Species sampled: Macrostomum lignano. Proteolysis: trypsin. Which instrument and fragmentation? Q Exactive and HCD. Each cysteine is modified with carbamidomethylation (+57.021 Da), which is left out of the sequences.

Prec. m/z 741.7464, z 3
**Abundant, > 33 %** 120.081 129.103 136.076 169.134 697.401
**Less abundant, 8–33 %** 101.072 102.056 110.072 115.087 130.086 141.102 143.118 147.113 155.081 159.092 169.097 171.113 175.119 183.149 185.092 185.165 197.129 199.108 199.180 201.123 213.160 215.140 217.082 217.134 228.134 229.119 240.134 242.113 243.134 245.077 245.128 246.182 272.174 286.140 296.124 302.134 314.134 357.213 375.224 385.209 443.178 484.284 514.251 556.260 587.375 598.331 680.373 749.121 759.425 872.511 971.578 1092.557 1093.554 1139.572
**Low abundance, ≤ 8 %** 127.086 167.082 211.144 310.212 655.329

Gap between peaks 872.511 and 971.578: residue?
The match is valine (V): gap 99.067, residue mass 99.068.

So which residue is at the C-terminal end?
Residue: lysine (K).

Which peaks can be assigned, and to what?
immonium Q (101.072), immonium E (102.056), y1-H2O (129.103), y1-NH3 (130.086), y1 (147.113), y2 (246.182), IGD internal (286.140), PSE-H2O internal (296.124), PSE internal (314.134), y3-H2O (357.213), y3 (375.224), VIGD internal (385.209), PSEE internal (443.178), b5 (484.284), PSEEL internal (556.260), y5 (587.375), b6 (598.331), PSEELV internal (655.329), b7-NH3 (680.373), b7 (697.401), y7 (759.425), y8 (872.511), y9 (971.578), b11 (1139.572)

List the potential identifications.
{"GGQKLNVPSEELVIGDIVEVK": "99%"}

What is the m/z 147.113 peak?
It is y1 at m/z 147.113: the last residue (K), charge 1+.

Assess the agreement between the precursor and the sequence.
The computed m/z is 741.7459; the error is therefore +0.7 ppm.

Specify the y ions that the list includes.
y1, y2, y3, y5, y7, y8 and y9.

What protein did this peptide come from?
Cation_ATPase_N domain-containing protein (A0A1I8IUH4), residues 131 to 151; the same sequence is also encoded elsewhere (other genes: 3).